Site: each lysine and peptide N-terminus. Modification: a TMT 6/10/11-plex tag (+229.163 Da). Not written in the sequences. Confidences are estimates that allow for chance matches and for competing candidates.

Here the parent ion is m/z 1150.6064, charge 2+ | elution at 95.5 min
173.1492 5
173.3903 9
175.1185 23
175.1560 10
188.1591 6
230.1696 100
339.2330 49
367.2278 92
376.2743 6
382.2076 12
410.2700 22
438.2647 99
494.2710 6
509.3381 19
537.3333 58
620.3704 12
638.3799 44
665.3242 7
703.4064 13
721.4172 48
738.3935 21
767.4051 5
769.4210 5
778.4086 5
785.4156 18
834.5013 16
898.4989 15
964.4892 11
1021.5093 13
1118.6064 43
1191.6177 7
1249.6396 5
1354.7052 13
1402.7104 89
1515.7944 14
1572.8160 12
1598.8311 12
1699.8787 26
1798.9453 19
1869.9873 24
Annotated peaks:
230.1696: whole tag
438.2647: b2
367.2278: b1
1402.7104: y14
537.3333: b3
339.2330: a1
721.4172: b5-CH4SO
638.3799: b4
1118.6064: precursor-CH4SO++
1699.8787: y17-CH4SO
1869.9873: y19-CH4SO
175.1185: y1
410.2700: a2
738.3935: y6
509.3381: a3
1798.9453: y18-CH4SO
785.4156: b5
834.5013: b6-CH4SO
898.4989: b6
1515.7944: y15
1021.5093: y9
1598.8311: y16-CH4SO
620.3704: b4-H2O
382.2076: int(PGGGI)
964.4892: y8
1191.6177: y11
494.2710: y4
767.4051: b5-H2O
Top candidate: HAVTM[Oxidation]LPGGGIGPELMGYVR
Estimated confidence: 0.99
Alternatives: -
PTMs: oxidation on M5; Calculated monoisotopic mass: 2299.2020 Da; Error: -1.6 ppm; Matched intensity: 91%; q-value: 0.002; From protein: Isocitrate dehydrogenase (NAD(+)) 3 non-catalytic subunit gamma, isoform A (Idh3g, Q8MT18); Residues: 58-77; Protein's organism: Drosophila melanogaster; Neutral mass: 2299.198 Da; Order taken from the database: P7-G9, G10-I11, P13-E14, L15-M16, G17-V19

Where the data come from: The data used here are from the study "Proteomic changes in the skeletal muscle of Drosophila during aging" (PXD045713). The biological source of the sample is Drosophila melanogaster. Experimental condition: run type: fraction series; strain: w1118; material: thorax (skeletal muscle), male; mixed conditions: age 1 week and 8 weeks; fraction: 3. The proteins were cleaved with trypsin. The measurements used Orbitrap Fusion as the mass spectrometer and HCD for fragmentation.